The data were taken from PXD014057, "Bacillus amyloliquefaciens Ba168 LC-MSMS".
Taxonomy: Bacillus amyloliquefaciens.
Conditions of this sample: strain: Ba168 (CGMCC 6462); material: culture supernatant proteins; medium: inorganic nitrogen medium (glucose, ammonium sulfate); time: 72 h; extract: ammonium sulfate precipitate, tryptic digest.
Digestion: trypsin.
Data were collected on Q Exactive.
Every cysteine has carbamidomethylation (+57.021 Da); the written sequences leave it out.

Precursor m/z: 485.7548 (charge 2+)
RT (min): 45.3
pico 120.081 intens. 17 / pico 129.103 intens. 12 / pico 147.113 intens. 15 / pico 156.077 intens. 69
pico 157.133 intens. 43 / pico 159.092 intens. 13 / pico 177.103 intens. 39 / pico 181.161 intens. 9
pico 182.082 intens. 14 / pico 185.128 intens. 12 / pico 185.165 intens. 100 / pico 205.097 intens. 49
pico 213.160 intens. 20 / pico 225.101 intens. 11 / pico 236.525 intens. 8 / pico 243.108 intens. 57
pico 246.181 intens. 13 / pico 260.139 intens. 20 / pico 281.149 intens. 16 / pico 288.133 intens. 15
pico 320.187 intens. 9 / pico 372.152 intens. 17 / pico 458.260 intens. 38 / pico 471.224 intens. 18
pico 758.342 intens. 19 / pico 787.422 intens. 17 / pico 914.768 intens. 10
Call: LVTWVESH
P(correct): 99%
Formula: C45H67N11O13
Theoretical neutral mass: 969.4920 Da
Mass error: +3.2 ppm
Intensity explained: 53%
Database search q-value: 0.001
Cleavage: one end was not made by the enzyme
Fragment ions: 156.077 y(1) | 243.108 y(2) | 372.152 y(3) | 471.224 y(4) | 758.342 y(6) | 213.160 b(2) | 225.101 y(2)-H2O | 185.165 a(2) | 260.139 TW-CO internal | 288.133 TW internal | 159.092 imm W